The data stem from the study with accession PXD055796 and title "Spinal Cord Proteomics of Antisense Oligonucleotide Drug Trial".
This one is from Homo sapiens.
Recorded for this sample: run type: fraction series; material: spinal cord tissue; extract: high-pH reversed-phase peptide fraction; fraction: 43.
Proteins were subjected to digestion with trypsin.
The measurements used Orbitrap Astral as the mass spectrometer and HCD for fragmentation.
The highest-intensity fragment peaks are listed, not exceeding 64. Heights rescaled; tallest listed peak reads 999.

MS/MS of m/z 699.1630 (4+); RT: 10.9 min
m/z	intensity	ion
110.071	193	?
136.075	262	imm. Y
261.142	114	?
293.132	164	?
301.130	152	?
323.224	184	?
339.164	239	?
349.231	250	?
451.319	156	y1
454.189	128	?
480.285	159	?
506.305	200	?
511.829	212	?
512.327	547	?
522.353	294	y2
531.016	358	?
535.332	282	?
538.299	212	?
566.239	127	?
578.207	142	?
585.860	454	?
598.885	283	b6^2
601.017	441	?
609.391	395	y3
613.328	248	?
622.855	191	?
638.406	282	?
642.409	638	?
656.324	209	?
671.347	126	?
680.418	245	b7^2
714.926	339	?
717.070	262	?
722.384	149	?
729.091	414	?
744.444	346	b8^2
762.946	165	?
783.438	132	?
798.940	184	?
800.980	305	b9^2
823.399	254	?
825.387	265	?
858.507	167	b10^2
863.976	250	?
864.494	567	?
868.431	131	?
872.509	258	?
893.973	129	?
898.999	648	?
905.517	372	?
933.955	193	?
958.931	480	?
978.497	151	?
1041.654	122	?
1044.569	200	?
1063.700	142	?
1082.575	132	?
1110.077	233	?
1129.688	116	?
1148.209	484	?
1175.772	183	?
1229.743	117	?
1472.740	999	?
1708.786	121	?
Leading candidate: [+304.2071]-FGIAAK[+304.2071]YQLDPTASISAK[+304.2071] (probable, 90%)
Modified residues: a TMTpro tag on the N-terminus, a TMTpro tag on K6 and a TMTpro tag on K18 | Precursor mass error: -1.0 ppm | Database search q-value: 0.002 | Source protein: Non-selective voltage-gated ion channel VDAC2 (VDAC2, P45880) | Protein's organism: Homo sapiens